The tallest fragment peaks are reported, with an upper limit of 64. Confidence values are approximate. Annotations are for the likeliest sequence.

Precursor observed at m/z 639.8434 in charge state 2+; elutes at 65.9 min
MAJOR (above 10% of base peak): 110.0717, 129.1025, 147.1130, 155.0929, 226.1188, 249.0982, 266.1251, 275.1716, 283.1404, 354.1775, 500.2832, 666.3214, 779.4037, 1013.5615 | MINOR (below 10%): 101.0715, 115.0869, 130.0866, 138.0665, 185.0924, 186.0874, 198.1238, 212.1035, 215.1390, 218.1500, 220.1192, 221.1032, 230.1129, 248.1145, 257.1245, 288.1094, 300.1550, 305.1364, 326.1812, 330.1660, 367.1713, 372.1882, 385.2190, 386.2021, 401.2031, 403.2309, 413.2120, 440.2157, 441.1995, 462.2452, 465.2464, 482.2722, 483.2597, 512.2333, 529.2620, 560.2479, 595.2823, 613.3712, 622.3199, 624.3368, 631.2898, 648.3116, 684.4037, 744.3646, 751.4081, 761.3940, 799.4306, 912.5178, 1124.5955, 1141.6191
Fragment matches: 147.1130 y1 +K, 218.1500 y2 +A, 275.1716 y3 +G, 403.2309 y4 +Q, 500.2832 y5 +P, 613.3712 y6 +L, 684.4037 y7 +A, 799.4306 y8 +D, 912.5178 y9 +L, 1013.5615 y10 +T, 1141.6191 y11 +Q, 266.1251 b2 +HQ, 367.1713 b3 +T, 595.2823 b5 +LD, 666.3214 b6 +A, 779.4037 b7 +L, 129.1025 y1-18, 130.0866 y1-17, 385.2190 y4-18, 386.2021 y4-17, 483.2597 y5-17, 1124.5955 y11-17, 248.1145 b2-18, 249.0982 b2-17, 462.2452 b4-18, 648.3116 b6-18, 761.3940 b7-18, 751.4081 a7, 186.0874 internal QG, 198.1238 internal PQ-28, 212.1035 internal QT-18, 215.1390 internal TL, 226.1188 internal PQ, 230.1129 internal QT, 257.1245 internal QGA, 283.1404 internal PQG, 300.1550 internal LDA, 330.1660 internal TLD, 354.1775 internal PQGA, 401.2031 internal TLDA, 101.0715 immonium Q, 110.0717 immonium H
Best candidate: HQTLDALPQGAK - 99%
Mods: none | Molecular formula: C55H91N17O18 | Mass error: -0.4 ppm | Intensity explained: 82% | Bonds covered: 11 of 11 | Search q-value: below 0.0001 | Taxon: Bordetella bronchiseptica | Stretches of unproven order: none

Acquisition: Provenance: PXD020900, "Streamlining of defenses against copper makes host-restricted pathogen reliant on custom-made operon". Sample: Bordetella bronchiseptica. Sample details: material: cells; medium: Stainer-Scholte medium. Cleaved with trypsin. For these measurements the instrument was Q Exactive.